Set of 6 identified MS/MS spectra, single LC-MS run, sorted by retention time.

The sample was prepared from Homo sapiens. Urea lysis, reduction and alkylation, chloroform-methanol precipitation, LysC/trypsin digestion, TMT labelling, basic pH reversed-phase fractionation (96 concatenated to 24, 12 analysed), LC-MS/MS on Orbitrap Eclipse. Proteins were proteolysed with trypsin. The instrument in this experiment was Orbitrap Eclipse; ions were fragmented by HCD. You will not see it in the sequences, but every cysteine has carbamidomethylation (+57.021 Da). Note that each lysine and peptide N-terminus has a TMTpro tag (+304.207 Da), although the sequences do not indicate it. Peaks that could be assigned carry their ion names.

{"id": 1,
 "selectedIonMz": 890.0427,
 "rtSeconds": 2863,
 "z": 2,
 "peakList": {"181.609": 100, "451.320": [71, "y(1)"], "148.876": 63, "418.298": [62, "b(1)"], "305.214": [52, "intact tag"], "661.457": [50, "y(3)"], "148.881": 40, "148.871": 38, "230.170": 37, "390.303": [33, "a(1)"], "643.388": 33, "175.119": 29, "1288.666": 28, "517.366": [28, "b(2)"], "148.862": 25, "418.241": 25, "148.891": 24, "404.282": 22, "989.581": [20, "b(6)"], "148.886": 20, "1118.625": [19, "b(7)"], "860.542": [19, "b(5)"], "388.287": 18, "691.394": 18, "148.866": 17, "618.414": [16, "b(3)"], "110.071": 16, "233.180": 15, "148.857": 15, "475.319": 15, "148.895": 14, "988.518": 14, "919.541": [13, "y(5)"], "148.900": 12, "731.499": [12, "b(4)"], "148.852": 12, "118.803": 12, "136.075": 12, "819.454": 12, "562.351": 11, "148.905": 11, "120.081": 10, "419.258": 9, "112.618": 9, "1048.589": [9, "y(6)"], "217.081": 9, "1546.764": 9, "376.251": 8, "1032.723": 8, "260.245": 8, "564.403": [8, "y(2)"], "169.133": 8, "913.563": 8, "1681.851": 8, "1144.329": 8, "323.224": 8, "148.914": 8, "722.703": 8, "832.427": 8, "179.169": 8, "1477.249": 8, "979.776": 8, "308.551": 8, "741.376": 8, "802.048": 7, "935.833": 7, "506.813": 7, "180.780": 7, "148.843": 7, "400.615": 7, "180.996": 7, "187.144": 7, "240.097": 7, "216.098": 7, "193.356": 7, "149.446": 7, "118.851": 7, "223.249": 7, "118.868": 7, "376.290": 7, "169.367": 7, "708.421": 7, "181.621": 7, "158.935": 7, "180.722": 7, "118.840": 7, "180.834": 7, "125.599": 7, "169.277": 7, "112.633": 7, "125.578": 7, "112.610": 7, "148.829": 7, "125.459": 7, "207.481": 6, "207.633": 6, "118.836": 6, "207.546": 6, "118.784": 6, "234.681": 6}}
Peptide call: IVTLEEEPIK
Probability: 99%
PTMs: only the fixed ones

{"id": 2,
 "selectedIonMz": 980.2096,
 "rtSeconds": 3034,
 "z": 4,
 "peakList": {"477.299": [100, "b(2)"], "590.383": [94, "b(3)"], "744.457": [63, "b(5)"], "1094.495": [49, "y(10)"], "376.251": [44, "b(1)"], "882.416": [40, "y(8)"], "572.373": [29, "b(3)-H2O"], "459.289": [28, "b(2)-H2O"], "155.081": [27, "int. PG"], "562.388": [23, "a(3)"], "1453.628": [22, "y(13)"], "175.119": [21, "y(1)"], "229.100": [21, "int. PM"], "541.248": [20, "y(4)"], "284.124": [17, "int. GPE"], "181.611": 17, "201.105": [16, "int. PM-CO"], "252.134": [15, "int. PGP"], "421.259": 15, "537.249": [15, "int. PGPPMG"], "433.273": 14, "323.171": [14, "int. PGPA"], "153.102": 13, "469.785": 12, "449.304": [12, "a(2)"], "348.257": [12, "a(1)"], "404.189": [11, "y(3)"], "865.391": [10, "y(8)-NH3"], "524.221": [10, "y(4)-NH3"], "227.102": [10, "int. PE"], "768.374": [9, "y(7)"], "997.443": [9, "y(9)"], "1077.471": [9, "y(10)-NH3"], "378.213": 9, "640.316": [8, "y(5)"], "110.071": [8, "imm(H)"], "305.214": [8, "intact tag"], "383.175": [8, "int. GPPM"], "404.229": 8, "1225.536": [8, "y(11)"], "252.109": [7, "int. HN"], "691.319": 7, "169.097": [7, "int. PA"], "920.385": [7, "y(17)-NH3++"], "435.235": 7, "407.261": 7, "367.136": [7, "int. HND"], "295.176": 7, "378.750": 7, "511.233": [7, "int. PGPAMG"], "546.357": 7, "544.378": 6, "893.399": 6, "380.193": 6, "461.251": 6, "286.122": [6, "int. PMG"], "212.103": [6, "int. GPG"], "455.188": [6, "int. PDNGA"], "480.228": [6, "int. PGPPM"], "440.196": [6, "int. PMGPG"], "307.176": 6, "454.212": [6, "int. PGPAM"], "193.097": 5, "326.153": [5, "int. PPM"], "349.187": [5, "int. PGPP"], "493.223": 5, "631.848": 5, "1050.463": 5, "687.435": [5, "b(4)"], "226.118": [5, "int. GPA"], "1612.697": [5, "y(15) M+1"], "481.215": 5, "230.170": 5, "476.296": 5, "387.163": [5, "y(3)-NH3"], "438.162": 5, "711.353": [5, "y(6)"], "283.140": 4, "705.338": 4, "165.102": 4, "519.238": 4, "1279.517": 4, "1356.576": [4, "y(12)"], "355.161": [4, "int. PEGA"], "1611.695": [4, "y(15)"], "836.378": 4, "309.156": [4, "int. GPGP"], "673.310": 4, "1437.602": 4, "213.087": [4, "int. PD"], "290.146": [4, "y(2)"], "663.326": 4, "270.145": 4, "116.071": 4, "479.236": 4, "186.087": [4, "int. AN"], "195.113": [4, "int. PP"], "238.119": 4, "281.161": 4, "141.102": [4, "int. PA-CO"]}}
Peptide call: ATIPGPPMGPGPAMGPEGAANMGTPMMPDNGAVHNDR
Probability: 99%
PTMs: only the fixed ones

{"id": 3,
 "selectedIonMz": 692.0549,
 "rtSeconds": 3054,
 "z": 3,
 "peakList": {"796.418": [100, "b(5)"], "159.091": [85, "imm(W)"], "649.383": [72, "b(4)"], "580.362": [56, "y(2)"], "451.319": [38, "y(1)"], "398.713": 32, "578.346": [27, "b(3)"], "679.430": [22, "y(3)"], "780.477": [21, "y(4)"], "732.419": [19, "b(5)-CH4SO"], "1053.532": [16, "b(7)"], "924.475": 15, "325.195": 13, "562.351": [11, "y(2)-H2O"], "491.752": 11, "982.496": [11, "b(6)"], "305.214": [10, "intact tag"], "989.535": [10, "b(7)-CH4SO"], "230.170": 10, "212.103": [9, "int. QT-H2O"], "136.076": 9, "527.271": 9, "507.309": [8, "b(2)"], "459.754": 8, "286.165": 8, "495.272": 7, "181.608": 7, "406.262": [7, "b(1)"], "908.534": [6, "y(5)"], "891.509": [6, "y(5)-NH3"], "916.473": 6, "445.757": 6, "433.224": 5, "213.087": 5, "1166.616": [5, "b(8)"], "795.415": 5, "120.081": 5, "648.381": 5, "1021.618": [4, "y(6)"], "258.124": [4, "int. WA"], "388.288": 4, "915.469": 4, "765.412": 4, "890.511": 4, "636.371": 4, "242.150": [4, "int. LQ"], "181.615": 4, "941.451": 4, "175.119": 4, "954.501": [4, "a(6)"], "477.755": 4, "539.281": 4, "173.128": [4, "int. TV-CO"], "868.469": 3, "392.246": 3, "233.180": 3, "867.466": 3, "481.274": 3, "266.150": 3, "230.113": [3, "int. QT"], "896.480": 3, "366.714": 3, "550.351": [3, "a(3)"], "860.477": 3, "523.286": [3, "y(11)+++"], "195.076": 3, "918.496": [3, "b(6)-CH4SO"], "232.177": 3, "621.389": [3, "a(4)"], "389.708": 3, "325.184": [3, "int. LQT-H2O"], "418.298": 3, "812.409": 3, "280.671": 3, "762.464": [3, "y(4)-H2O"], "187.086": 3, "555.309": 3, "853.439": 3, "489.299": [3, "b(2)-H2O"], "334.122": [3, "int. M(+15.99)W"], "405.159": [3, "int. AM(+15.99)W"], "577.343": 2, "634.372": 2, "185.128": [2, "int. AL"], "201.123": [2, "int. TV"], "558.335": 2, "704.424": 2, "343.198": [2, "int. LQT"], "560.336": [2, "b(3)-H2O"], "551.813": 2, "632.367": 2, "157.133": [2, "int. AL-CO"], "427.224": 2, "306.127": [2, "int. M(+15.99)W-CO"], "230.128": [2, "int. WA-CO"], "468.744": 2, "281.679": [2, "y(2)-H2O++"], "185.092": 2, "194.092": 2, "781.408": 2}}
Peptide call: TTAAM(+15.99)WALQTVEK
Probability: 99%
PTMs: oxidation on M5

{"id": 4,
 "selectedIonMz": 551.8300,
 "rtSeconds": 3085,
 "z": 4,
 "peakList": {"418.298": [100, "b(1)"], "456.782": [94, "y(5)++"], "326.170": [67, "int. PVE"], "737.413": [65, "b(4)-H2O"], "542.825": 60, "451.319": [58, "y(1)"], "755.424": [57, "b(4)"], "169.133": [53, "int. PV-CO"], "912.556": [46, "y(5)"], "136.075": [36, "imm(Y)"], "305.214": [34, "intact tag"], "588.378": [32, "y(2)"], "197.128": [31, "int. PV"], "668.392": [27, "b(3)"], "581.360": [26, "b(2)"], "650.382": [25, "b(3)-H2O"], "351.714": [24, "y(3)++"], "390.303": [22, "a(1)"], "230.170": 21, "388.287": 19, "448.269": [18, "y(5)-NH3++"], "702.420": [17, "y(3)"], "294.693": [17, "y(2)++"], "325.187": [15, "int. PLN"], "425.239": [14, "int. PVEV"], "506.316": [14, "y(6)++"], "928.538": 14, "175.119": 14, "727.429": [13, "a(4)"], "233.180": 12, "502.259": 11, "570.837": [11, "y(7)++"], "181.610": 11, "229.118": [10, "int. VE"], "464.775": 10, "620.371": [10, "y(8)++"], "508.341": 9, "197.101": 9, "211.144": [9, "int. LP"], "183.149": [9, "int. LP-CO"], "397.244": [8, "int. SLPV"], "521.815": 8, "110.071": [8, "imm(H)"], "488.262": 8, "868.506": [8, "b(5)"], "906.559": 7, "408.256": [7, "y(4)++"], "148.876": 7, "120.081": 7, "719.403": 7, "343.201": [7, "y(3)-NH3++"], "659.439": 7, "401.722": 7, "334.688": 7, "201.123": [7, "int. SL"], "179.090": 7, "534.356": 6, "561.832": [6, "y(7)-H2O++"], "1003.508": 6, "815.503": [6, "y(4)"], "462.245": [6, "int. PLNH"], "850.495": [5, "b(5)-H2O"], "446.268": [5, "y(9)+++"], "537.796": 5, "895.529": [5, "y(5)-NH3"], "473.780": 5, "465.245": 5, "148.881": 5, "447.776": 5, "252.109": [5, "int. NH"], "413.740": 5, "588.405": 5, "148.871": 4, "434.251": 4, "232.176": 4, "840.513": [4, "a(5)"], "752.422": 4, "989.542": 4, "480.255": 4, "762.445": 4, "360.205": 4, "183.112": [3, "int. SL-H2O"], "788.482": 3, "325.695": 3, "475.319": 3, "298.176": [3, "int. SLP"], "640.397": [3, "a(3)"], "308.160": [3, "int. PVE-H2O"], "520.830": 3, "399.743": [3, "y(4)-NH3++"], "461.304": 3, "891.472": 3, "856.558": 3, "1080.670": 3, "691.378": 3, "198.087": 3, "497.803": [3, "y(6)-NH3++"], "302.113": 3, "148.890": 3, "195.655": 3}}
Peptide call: IYSSLPVEVPLNHK
Probability: 99%
PTMs: only the fixed ones

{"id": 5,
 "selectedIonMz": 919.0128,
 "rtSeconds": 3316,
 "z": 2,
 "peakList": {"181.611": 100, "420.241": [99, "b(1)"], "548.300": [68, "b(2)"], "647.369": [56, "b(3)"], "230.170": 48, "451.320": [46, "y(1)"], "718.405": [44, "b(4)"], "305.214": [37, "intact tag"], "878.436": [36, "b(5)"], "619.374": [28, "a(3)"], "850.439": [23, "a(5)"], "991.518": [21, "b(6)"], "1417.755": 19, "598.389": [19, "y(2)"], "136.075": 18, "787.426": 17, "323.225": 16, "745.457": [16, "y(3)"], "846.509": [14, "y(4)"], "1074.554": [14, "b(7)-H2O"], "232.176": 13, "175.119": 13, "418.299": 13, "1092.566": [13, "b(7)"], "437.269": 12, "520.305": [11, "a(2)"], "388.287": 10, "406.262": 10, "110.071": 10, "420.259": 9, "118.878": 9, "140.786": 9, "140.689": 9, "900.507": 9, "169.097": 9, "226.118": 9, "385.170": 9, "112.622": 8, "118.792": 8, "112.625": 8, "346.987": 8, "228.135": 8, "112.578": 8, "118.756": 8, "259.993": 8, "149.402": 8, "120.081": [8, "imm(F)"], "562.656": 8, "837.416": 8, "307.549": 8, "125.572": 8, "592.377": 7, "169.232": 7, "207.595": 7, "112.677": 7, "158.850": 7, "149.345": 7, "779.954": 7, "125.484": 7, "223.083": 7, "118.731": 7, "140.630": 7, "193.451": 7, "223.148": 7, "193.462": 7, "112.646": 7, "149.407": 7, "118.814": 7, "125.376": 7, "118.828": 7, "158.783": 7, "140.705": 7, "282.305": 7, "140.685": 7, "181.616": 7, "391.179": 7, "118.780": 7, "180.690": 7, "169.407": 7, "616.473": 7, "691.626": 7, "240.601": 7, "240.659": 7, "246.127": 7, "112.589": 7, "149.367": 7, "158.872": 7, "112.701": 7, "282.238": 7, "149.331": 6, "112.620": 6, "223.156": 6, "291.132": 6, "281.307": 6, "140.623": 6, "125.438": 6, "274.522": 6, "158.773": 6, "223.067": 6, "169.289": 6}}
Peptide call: DQVACLTFFK
Probability: 99%
PTMs: only the fixed ones

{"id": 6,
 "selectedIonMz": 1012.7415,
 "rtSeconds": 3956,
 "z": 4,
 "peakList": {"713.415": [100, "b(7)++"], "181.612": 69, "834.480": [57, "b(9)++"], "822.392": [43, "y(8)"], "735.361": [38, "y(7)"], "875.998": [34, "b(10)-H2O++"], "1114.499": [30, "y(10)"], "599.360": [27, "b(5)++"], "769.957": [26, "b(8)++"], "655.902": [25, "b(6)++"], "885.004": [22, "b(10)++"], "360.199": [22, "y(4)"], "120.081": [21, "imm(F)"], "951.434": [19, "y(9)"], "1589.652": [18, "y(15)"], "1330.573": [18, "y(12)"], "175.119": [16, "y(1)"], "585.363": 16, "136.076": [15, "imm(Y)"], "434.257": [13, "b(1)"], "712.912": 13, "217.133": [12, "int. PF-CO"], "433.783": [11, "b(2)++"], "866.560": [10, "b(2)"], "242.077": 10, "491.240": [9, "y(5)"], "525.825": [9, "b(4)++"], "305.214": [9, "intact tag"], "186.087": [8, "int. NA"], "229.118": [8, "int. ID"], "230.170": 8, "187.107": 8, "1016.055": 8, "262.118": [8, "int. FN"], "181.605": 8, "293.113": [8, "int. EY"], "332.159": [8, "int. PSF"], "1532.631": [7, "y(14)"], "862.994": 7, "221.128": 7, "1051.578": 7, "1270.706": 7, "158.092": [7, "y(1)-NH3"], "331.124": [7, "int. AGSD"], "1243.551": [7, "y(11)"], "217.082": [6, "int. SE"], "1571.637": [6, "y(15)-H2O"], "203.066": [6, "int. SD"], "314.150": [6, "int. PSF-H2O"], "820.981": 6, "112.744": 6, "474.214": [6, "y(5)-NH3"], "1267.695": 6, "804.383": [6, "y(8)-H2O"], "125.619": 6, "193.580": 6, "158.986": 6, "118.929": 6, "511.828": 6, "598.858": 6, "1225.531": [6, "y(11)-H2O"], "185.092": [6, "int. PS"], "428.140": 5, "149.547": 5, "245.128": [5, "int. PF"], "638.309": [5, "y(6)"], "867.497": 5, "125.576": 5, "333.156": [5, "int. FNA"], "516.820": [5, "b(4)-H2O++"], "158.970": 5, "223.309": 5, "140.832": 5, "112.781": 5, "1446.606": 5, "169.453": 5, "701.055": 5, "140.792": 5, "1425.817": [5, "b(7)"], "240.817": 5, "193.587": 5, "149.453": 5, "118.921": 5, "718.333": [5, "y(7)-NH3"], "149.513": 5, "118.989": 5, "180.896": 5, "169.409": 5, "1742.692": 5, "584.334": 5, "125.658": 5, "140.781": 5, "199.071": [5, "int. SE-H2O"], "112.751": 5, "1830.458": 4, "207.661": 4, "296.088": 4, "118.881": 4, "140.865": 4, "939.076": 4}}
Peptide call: EKPSFIDLETFNAGSDVGSDSEYESPFMGGAR
Probability: 99%
PTMs: only the fixed ones